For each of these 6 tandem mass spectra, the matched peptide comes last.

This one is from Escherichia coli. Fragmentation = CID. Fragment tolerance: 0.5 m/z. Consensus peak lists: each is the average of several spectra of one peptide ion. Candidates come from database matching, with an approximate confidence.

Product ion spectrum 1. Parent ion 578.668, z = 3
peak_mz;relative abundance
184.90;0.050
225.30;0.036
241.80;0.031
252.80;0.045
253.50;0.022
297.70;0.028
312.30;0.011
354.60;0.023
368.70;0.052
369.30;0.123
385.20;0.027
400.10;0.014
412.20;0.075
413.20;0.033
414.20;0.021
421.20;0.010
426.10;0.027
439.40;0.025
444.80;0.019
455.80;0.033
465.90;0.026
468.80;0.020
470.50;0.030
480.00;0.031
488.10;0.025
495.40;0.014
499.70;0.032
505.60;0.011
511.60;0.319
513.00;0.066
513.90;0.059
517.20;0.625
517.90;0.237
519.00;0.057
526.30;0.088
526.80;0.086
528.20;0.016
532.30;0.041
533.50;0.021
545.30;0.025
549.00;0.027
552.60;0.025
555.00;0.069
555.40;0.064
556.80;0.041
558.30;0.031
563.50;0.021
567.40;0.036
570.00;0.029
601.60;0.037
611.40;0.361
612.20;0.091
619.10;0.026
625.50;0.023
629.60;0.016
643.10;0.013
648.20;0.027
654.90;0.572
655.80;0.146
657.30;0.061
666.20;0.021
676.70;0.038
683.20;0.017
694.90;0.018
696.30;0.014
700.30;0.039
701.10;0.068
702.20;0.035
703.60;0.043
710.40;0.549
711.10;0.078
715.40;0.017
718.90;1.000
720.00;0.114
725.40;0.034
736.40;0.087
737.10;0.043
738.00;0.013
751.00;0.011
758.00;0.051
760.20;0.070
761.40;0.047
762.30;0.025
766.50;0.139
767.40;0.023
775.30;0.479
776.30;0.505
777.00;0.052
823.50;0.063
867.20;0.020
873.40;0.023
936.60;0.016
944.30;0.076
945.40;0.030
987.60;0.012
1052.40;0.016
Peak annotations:
| m/z | ion |
|---|---|
| 526.30 | y4 |
| 736.40 | y6 |
| 823.50 | y7 |
| 468.80 | y8^2 |
| 611.40 | y11^2 |
| 654.90 | y12^2 |
| 718.90 | y13^2 |
| 775.30 | y14^2 |
| 426.10 | b4 |
| 766.50 | y14-H2O^2 |
| 517.20 | y14^3 or y9-H2O^2 |
Ranked matches:
1) ALIQSGLDLSPIITHR, probability 99%
Modifications: none; Calculated mass: 1732.9836 Da; Species: Escherichia coli

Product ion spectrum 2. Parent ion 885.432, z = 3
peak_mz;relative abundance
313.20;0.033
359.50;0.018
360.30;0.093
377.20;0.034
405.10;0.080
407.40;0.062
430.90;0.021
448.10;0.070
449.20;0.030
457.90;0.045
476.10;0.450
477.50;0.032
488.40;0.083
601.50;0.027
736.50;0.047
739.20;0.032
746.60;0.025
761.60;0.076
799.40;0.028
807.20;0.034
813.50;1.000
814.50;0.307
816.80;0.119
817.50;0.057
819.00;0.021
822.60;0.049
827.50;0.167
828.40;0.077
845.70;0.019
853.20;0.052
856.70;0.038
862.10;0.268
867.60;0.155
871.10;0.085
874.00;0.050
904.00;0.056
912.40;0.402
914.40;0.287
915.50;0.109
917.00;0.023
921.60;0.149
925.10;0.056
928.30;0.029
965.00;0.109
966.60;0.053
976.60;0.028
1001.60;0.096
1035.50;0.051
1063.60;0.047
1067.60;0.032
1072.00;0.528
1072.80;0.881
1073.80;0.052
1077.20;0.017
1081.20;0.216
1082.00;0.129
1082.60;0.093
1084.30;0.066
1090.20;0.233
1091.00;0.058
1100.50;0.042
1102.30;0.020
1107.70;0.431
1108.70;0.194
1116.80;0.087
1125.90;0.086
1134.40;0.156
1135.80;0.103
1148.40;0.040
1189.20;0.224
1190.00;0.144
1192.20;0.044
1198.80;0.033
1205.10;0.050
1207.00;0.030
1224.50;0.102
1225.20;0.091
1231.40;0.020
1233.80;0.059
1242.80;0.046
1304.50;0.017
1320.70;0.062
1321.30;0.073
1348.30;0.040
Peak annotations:
| m/z | ion |
|---|---|
| 488.40 | y4 |
| 813.50 | y7 |
| 914.40 | y8 |
| 1001.60 | y9 |
| 1090.20 | y19^2 |
| 1125.90 | y20^2 |
| 1207.00 | y21^2 |
| 1242.80 | y22^2 |
| 405.10 | b4 |
| 476.10 | b5 |
| 807.20 | b8 |
| 1035.50 | b10 |
| 1134.40 | b11 |
| 1320.70 | b12 |
| 827.50 | b15^2 |
| 871.10 | b16^2 |
| 921.60 | b17^2 |
| 1148.40 | b21^2 |
| 1205.10 | b22^2 |
| 862.10 | b16-H2O^2 |
| 912.40 | b17-H2O^2 |
| 814.50 | y7 M+1 |
| 915.50 | y8 M+1 |
Ranked matches:
1) GLAYAPYADLVWCETSTPDLELAR, probability 99%
Modifications: none; Calculated mass: 2653.2734 Da; Species: Escherichia coli

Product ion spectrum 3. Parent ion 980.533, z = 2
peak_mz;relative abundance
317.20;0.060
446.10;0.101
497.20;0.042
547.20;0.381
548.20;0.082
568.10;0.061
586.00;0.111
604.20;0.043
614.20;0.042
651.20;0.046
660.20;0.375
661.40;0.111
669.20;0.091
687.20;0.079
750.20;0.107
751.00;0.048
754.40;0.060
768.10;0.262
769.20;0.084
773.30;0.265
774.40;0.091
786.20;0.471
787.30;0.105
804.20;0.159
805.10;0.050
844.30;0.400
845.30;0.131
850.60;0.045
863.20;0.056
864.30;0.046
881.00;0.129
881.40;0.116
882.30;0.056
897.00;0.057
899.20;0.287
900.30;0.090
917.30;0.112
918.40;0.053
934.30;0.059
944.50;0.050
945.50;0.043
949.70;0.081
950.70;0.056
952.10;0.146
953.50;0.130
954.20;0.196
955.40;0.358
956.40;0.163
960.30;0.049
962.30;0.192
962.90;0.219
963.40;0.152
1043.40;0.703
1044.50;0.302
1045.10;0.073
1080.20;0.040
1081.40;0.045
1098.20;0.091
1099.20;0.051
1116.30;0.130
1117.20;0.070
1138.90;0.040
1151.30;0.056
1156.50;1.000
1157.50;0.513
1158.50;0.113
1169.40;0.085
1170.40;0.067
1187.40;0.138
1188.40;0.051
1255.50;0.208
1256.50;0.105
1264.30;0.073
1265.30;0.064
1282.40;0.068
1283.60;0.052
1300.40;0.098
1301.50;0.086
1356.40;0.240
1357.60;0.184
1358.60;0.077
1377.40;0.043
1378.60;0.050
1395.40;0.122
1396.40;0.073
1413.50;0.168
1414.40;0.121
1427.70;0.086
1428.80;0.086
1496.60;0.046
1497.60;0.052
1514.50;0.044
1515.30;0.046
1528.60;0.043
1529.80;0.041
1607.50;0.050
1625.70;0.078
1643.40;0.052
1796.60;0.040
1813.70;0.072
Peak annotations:
| m/z | ion |
|---|---|
| 446.10 | y4 |
| 547.20 | y5 |
| 660.20 | y6 |
| 773.30 | y7 |
| 844.30 | y8 |
| 1043.40 | y10 |
| 1156.50 | y11 |
| 1255.50 | y12 |
| 1427.70 | y14 |
| 1528.60 | y15 |
| 952.10 | y19^2 |
| 604.20 | b7 |
| 804.20 | b9 |
| 917.30 | b10 |
| 1116.30 | b12 |
| 1187.40 | b13 |
| 1300.40 | b14 |
| 1413.50 | b15 |
| 1514.50 | b16 |
| 1813.70 | b19 |
| 955.40 | y9-NH3 |
| 586.00 | b7-H2O |
| 687.20 | b8-H2O |
| 786.20 | b9-H2O |
| 899.20 | b10-H2O |
| 1169.40 | b13-H2O |
| 1282.40 | b14-H2O |
| 1496.60 | b16-H2O |
| 1497.60 | b16-NH3 |
| 1625.70 | b17-H2O |
| 960.30 | a11 |
| 548.20 | y5 M+1 |
| 774.40 | y7 M+1 |
| 787.30 | b9-H2O M+1 |
| 805.10 | b9 M+1 |
| 845.30 | y8 M+1 |
| 900.30 | b10-H2O M+1 |
| 918.40 | b10 M+1 |
| 956.40 | y9-NH3 M+1 |
| 1044.50 | y10 M+1 |
| 1117.20 | b12 M+1 |
| 1157.50 | y11 M+1 |
| 1188.40 | b13 M+1 |
| 1256.50 | y12 M+1 |
| 1301.50 | b14 M+1 |
| 1414.40 | b15 M+1 |
| 1428.80 | y14 M+1 |
| 1515.30 | b16 M+1 |
Ranked matches:
1) GDGTTTATVLAQAIITEGLK, probability 99%
Modifications: none; Calculated mass: 1959.0524 Da; Species: Escherichia coli

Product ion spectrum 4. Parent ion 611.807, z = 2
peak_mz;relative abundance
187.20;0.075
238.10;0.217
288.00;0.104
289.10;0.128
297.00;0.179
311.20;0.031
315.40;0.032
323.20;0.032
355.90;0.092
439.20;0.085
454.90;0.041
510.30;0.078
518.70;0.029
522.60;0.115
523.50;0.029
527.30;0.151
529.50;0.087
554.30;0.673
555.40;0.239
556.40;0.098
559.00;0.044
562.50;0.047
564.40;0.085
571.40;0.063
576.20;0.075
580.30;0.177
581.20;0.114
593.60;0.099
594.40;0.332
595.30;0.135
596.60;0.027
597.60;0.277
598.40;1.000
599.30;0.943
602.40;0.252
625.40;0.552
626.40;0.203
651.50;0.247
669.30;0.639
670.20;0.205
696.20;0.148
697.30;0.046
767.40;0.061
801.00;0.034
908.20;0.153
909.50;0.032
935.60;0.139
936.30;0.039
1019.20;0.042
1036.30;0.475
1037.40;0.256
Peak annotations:
| m/z | ion |
|---|---|
| 187.20 | y2 |
| 315.40 | y3 |
| 554.30 | y6 |
| 625.40 | y7 |
| 696.20 | y8 |
| 767.40 | y9 |
| 935.60 | y11 |
| 288.00 | b3 |
| 527.30 | b6 |
| 598.40 | b7 |
| 669.30 | b8 |
| 1036.30 | b12 |
| 580.30 | b7-H2O |
| 439.20 | y5-H2O or b5-NH3 |
| 555.40 | y6 M+1 |
| 626.40 | y7 M+1 |
| 670.20 | b8 M+1 |
| 697.30 | y8 M+1 |
| 1037.40 | b12 M+1 |
Ranked matches:
1) ESAPAAAAPAAQPA, probability 99%
Modifications: none; Calculated mass: 1221.5990 Da; Species: Escherichia coli

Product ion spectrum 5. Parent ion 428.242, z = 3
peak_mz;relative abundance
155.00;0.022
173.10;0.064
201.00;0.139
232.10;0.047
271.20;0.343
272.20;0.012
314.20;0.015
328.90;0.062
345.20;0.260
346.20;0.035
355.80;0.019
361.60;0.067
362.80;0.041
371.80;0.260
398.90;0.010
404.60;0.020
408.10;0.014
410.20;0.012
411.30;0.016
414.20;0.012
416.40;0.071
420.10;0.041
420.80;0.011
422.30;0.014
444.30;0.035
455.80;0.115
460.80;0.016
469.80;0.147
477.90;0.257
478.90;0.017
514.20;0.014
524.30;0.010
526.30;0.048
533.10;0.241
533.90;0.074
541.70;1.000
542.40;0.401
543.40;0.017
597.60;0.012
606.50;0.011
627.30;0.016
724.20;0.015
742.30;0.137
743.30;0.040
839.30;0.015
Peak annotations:
| m/z | ion |
|---|---|
| 232.10 | y2 |
| 345.20 | y3 |
| 444.30 | y4 |
| 271.20 | y5^2 |
| 328.90 | y6^2 |
| 477.90 | y9^2 |
| 541.70 | y10^2 |
| 361.60 | y10^3 |
| 201.00 | b2 |
| 627.30 | b6 |
| 742.30 | b7 |
| 371.80 | b7^2 |
| 420.10 | b8^2 |
| 469.80 | b9^2 |
| 526.30 | b10^2 |
| 533.10 | y10-H2O^2 or y10-NH3^2 |
| 743.30 | b7 M+1 |
Ranked matches:
1) AEQGKLDPVIGR, probability 99%
Modifications: none; Calculated mass: 1281.7041 Da; Species: Escherichia coli

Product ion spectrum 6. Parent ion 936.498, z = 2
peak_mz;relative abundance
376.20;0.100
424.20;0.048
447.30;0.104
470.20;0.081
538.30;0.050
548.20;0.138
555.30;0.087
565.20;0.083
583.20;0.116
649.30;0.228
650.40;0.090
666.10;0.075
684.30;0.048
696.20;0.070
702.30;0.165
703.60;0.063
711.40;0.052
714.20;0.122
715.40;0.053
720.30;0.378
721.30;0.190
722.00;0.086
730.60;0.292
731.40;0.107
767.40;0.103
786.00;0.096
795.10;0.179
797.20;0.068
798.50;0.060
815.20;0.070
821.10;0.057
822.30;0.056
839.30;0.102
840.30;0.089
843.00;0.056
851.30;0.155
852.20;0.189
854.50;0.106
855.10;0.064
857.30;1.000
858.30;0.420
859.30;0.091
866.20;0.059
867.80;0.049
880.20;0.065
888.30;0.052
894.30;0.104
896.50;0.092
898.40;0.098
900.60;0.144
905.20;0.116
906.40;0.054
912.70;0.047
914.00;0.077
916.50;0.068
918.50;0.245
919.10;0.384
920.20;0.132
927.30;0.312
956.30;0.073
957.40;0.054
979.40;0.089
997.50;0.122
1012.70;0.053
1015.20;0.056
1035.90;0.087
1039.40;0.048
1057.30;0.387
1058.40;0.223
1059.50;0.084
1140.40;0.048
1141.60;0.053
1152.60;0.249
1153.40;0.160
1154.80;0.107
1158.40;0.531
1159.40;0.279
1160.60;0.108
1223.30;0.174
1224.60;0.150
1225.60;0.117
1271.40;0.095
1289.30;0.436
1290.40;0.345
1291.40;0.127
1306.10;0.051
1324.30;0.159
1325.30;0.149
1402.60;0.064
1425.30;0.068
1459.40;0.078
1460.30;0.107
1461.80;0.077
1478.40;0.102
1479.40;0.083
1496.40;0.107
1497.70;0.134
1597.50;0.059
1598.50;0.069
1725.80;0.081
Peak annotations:
| m/z | ion |
|---|---|
| 376.20 | y3 |
| 447.30 | y4 |
| 548.20 | y5 |
| 649.30 | y6 |
| 720.30 | y7 |
| 857.30 | y8 |
| 956.30 | y9 |
| 1057.30 | y10 |
| 1158.40 | y11 |
| 1289.30 | y12 |
| 1402.60 | y13 |
| 1459.40 | y14 |
| 851.30 | y16^2 |
| 470.20 | b5 |
| 583.20 | b6 |
| 714.20 | b7 |
| 815.20 | b8 |
| 916.50 | b9 |
| 1015.20 | b10 |
| 1152.60 | b11 |
| 1223.30 | b12 |
| 1496.40 | b15 |
| 1597.50 | b16 |
| 1725.80 | b17 |
| 839.30 | y8-H2O |
| 1039.40 | y10-H2O |
| 1140.40 | y11-H2O |
| 1271.40 | y12-H2O |
| 565.20 | b6-H2O |
| 696.20 | b7-H2O |
| 797.20 | b8-H2O |
| 898.40 | b9-H2O |
| 555.30 | a6 |
| 888.30 | a9 |
| 927.30 | precursor-H2O^2 |
| 650.40 | y6 M+1 |
| 721.30 | y7 M+1 |
| 858.30 | y8 M+1 |
| 957.40 | y9 M+1 |
| 1058.40 | y10 M+1 |
| 1153.40 | b11 M+1 |
| 1159.40 | y11 M+1 |
| 1290.40 | y12 M+1 |
| 1598.50 | b16 M+1 |
Ranked matches:
1) GIIEGLMTTVHATTATQK, probability 99%
Modifications: none; Calculated mass: 1870.9822 Da; Species: Escherichia coli